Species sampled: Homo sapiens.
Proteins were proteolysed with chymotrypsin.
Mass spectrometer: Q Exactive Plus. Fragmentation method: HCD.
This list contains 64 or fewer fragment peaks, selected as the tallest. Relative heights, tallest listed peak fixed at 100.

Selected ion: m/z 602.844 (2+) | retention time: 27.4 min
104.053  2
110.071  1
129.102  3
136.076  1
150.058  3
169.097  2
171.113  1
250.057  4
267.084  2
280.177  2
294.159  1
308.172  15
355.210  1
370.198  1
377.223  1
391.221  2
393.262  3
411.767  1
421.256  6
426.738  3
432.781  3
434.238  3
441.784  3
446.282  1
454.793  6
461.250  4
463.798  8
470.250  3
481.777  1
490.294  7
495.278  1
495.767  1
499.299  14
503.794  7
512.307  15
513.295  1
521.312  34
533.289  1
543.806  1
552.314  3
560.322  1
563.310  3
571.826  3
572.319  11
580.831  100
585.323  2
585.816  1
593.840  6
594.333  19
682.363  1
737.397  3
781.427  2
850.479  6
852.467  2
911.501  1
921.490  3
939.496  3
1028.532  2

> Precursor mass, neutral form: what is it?
1203.673 Da [(m/z − 1.00728) × 2].

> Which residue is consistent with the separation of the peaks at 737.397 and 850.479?
The gap comes to 113.082. The residue that fits is leucine or isoleucine (L/I), residue mass 113.084.

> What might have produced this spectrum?
TPRIKVGRDY
Estimated confidence: almost certain, 99%

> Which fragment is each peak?
136.076 immonium Y, 171.113 a2, 355.210 b3, 446.282 b8-17^2+, 454.793 b8^2+, 495.278 y8-17^2+, 503.794 y8^2+, 512.307 b9^2+, 543.806 y9-17^2+, 593.840 precursor-18^2+, 594.333 precursor-17^2+, 737.397 y6, 850.479 y7

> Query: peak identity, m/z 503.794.
Assignment for m/z 503.794: y8^2+, i.e. the last 8 residues (RIKVGRDY), charge 2+.

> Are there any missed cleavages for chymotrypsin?
Missed cleavages: none.

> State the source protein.
Myosin-10 (MYH10, P35580), residues 398 to 407 (other genes whose proteins hold it: 2).

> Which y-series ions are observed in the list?
y6, y7 and y8.